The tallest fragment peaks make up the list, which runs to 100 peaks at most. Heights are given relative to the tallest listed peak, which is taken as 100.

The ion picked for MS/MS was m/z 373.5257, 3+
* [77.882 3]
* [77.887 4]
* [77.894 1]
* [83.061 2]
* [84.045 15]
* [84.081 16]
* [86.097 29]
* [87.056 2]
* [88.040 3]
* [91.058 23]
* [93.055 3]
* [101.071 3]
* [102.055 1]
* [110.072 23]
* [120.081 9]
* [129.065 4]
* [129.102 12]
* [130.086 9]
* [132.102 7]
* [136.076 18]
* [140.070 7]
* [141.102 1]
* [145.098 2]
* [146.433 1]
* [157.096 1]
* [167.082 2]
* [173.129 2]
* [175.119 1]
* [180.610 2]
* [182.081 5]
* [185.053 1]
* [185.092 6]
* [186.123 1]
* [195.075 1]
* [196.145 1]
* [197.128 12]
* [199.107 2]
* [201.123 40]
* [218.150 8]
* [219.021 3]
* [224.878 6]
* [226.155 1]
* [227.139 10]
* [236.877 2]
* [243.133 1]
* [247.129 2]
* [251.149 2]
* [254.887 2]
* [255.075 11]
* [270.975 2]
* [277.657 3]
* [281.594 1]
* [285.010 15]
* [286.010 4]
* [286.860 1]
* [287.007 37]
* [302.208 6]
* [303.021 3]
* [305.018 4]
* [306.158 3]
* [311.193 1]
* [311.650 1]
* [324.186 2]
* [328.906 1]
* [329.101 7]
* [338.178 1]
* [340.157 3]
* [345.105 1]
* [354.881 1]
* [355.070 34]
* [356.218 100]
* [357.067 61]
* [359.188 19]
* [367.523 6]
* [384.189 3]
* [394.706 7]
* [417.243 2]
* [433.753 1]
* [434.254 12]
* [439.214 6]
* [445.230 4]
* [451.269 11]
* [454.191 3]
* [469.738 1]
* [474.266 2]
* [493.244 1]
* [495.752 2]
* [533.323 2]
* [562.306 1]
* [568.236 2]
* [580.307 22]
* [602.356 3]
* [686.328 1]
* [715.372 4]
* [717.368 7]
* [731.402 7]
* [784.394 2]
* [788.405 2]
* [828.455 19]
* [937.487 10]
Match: QTTAHELRY
Certainty: 0.99
Modifications: none
Calculated monoisotopic mass: 1117.5516 Da
Precursor error: +3.3 ppm
Matched intensity: 24%
Protein: Phospholipase D1 (PLD1, Q13393)
Measured neutral mass: 1117.555 Da
Order taken from the database: none
Peak assignments:
| m/z | ion |
|---|---|
| 182.081 | y1 |
| 338.178 | y2 |
| 451.269 | y3 |
| 580.307 | y4 |
| 717.368 | y5 |
| 359.188 | y5^2 |
| 788.405 | y6 |
| 394.706 | y6^2 |
| 445.230 | y7^2 |
| 495.752 | y8^2 |
| 937.487 | b8 |
| 562.306 | y4-H2O |
| 384.189 | b4-H2O |
| 101.071 | a1 |
| 367.523 | prec-H2O^3 |
| 84.045 | immonium E-H2O |
| 86.097 | immonium L/I |
| 102.055 | immonium E |
| 110.072 | immonium H |
| 136.076 | immonium Y |

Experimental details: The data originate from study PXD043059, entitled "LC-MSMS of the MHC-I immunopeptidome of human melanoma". The material is from Homo sapiens. Sample conditions: extract: MHC class I immunoprecipitated peptides. The workflow contained no protease digestion step. Spectra were acquired on orbitrap.